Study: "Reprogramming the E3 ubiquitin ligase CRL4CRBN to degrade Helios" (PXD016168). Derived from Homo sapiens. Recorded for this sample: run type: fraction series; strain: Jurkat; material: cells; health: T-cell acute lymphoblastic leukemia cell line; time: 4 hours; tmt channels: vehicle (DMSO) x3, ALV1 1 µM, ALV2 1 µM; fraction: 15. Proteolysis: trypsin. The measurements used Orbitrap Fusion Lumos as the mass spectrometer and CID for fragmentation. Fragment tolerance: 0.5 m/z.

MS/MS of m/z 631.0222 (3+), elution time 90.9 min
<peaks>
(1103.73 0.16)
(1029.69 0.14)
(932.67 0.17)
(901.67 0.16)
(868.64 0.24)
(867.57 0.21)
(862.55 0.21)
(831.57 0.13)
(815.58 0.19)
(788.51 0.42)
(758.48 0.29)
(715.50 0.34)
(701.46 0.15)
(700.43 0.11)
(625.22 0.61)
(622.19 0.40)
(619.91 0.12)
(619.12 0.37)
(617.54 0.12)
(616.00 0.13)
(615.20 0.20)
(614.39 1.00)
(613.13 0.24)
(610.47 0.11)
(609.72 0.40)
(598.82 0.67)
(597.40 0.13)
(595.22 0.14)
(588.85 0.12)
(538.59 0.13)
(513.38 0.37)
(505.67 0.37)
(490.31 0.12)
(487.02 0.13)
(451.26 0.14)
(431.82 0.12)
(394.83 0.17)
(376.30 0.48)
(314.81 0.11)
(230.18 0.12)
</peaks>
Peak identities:
y(1)	376.30
y(2)	513.38
y(3)++	314.81
y(4)	715.50
y(5)	862.55
y(5)++	431.82
y(7)	1103.73
b(5)	788.51
b(5)++	394.83
b(6)	901.67
b(6)++	451.26
b(7)	1029.69
b(8)++	588.85
b(11)++	758.48
y(3)-H2O	610.47
y(6)-H2O++ or y(10)-H2O+++	487.02
p-H2O+++	625.22
Possible identities: {"[TMT6plex]-GQPIYIQFSN[Deamidated]HK[TMT6plex]": "98%"}
Monoisotopic mass: 1890.0405 Da
Intensity explained: 41%
Protein's organism: Homo sapiens